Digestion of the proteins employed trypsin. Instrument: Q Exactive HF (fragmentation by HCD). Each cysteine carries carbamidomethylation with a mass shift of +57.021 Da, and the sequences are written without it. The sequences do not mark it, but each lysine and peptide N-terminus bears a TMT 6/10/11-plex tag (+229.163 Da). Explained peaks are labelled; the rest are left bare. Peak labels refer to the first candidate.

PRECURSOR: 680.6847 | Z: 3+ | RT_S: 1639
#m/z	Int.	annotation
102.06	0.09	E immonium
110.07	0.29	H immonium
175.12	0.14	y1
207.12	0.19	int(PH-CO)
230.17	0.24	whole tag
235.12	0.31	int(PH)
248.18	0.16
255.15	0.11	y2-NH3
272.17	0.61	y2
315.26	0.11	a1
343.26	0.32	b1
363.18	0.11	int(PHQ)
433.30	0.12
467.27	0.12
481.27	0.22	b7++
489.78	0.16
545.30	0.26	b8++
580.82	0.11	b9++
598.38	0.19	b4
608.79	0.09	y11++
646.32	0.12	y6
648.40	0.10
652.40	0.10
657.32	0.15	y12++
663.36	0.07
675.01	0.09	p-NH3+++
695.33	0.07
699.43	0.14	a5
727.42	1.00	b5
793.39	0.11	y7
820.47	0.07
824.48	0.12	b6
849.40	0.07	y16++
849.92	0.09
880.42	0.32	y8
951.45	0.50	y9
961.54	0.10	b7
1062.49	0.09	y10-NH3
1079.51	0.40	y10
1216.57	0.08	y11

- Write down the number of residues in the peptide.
  Residues: 17.

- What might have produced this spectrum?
  LPSAEPHQASFSSAEPR
Estimated probability: 0.99

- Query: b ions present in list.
  b1, b4, b5, b6, b7, b8 and b9.

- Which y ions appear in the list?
  y1, y2, y6, y7, y8, y9, y10, y11, y12 and y16.

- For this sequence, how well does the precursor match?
  The deviation from the calculated m/z of 680.6831 is +2.3 ppm.